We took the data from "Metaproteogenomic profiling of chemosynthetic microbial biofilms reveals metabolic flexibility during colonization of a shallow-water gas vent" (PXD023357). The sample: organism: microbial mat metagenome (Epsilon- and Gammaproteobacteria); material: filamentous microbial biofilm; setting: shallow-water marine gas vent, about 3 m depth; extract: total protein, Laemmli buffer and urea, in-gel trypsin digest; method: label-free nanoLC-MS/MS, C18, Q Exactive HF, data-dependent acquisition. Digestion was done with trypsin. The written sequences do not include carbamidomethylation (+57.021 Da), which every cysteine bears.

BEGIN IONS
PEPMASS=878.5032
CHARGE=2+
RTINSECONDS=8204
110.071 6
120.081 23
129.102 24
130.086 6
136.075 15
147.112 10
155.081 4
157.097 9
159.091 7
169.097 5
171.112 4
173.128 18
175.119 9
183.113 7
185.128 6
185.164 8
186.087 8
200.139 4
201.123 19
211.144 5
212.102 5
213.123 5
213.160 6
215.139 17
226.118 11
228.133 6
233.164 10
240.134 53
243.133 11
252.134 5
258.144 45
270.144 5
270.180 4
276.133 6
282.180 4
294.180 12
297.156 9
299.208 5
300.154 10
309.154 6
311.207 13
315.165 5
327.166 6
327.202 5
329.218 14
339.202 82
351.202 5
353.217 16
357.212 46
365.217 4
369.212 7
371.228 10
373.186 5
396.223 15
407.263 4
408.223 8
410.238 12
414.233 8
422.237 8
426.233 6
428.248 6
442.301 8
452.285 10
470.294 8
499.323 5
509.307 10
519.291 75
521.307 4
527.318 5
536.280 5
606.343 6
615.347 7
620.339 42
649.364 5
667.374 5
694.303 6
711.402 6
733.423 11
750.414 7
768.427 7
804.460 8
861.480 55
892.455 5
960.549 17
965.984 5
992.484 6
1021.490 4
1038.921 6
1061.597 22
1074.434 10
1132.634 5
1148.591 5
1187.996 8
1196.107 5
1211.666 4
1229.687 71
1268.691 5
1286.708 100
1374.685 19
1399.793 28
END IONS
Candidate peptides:
  GVTVIGPATVGAITPGAFK	99%
Chemical formula: C81H134N20O23 | Mass error: -0.7 ppm | Observed mass: 1754.992 Da
Ion assignments: 120.081 Imm-F | 129.102 a2 | 130.086 y1-NH3 | 147.112 y1 | 155.081 internal GP | 157.097 b2 | 169.097 internal PA | 171.112 internal IG | 173.128 internal VT-CO | 183.113 internal VT-H2O | 185.128 internal AI | 185.164 internal VI-CO | 201.123 internal VT | 213.160 internal VI | 215.139 internal IT | 226.118 internal GPA | 228.133 internal VGA | 240.134 b3-H2O | 252.134 internal PAT-H2O | 258.144 b3 | 270.144 internal PAT | 270.180 internal VIG | 276.133 internal GAF | 294.180 y2 | 327.166 internal GPAT | 329.218 a4 | 339.202 b4-H2O | 357.212 b4 | 365.217 y3 | 369.212 internal PATV | 371.228 internal TVIG | 373.186 internal PGAF | 422.237 y4 | 426.233 internal PATVG | 442.301 a5 | 452.285 b5-H2O | 470.294 b5 | 499.323 a6 | 509.307 b6-H2O | 519.291 y5 | 527.318 b6 | 606.343 y13-H2O++ | 615.347 y13++ | 620.339 y6 | 733.423 y7 | 804.460 y8 | 861.480 y9 | 960.549 y10 | 1061.597 y11 | 1132.634 y12 | 1211.666 y13-H2O | 1229.687 y13 | 1268.691 y14-H2O | 1286.708 y14 | 1399.793 y15